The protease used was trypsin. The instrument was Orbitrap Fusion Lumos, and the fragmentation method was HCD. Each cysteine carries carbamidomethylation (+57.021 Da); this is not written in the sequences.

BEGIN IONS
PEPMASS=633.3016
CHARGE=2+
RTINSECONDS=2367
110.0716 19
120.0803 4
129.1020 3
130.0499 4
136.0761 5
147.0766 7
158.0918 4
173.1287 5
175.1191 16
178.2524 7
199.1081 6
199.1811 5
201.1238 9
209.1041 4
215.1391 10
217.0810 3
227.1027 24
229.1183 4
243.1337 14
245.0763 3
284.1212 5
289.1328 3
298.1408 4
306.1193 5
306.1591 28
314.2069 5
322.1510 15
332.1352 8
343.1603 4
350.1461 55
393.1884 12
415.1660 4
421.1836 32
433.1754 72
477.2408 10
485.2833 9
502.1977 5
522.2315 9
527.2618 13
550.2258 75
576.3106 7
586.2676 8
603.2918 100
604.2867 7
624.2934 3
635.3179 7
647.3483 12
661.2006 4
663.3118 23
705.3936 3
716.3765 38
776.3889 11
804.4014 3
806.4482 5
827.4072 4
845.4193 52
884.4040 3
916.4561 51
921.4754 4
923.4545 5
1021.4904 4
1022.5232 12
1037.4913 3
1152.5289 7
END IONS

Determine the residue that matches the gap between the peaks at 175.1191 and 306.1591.
A residue mass of 131.0405, that of methionine (M), matches the observed gap of 131.0400.

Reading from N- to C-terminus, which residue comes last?
Residue: arginine (R).

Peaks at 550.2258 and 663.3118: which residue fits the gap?
Observed difference: 113.0860. Matching residue: leucine or isoleucine (L/I). Residue mass: 113.0841.

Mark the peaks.
y1+ (175.1191), y2+ (306.1591), y5+ (603.2918), y6+ (716.3765), y7+ (845.4193), y8+ (916.4561), y9++ (527.2618), b3+ (350.1461), b4+ (421.1836), b5+ (550.2258), b6+ (663.3118), y1-NH3+ (158.0918), y2-NH3+ (289.1328), y5-NH3+ (586.2676), y7-H2O+ (827.4072), b3-H2O+ (332.1352), a3+ (322.1510), a4+ (393.1884), a5+ (522.2315), a6+ (635.3179), parent-H2O++ (624.2934), internal HA (209.1041), internal EI-CO (215.1391), internal EI (243.1337), internal PAE (298.1408), H immonium (110.0716)

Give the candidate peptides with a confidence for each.
- [Gln->pyro-Glu]-QTHAEIPAEMR, probability 0.99

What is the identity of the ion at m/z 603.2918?
Ion y5+ is the peak at m/z 603.2918: the last 5 residues (PAEMR), charge 1+.

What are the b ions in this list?
b3, b4, b5 and b6.

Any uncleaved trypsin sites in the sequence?
Count: 0.

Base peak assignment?
Identity of m/z 603.2918: y5+ - the last 5 residues (PAEMR), charge 1+.